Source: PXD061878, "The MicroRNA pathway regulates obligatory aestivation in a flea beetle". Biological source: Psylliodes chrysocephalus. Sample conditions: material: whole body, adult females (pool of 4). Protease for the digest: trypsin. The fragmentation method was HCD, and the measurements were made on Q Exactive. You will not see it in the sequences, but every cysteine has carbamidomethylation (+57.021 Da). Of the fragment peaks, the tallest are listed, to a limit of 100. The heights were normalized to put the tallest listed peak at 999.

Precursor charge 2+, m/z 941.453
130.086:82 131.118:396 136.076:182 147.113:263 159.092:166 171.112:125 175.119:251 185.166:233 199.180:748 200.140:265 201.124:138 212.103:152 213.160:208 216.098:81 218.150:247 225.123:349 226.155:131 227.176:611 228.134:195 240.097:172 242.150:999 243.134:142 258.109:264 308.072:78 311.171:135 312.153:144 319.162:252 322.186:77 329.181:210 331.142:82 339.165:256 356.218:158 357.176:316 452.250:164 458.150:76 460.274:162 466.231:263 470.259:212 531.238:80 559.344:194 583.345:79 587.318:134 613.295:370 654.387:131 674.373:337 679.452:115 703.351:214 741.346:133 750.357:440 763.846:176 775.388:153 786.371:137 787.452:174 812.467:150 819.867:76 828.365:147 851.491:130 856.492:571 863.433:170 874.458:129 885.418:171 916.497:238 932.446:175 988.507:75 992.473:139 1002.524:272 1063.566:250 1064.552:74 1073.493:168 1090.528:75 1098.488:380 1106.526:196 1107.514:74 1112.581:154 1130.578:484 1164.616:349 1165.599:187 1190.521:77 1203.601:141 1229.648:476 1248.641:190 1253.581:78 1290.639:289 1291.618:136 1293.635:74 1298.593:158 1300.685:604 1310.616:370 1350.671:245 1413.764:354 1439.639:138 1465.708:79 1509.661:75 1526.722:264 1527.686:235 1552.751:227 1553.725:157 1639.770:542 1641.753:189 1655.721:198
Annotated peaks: 199.180 -> a2, 227.176 -> b2, 750.357 -> y6, 613.295 -> y5, 1310.616 -> y11, 357.176 -> internal NEI, 147.113 -> y1, 466.231 -> y4, 339.165 -> internal NEI-H2O, 319.162 -> y3, 1655.721 -> y14, 1106.526 -> y9, 763.846 -> y13 2+, 932.446 -> parent-H2O 2+, 863.433 -> y7, 356.218 -> b3, 828.365 -> y14 2+, 992.473 -> y8, 1439.639 -> y12, 130.086 -> y1-NH3, 1253.581 -> y10, 819.867 -> y14-NH3 2+, 1509.661 -> y13-NH3
Hits:
- LLESEGFNEIHFFGDK, confident
Monoisotopic mass: 1880.8945 Da
Intensity explained: 26%
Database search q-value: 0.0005
Source protein: Phosphomannomutase (PSYICH_LOCUS5670, A0A9P0CUF2)
Species: Psylliodes chrysocephalus
Neutral mass: 1880.891 Da
Probable second peptide in the scan: LQSSDGETFEIDVEIAK/2 at m/z 940.96, with 218.150 -> y2, 242.150 -> b2, 329.181 -> b3, 460.274 -> y4, 531.238 -> b5, 559.344 -> y5, 674.373 -> y6, 787.452 -> y7, 916.497 -> y8, 1063.566 -> y9, 1164.616 -> y10, 1350.671 -> y12, 1465.708 -> y13, 1639.770 -> y15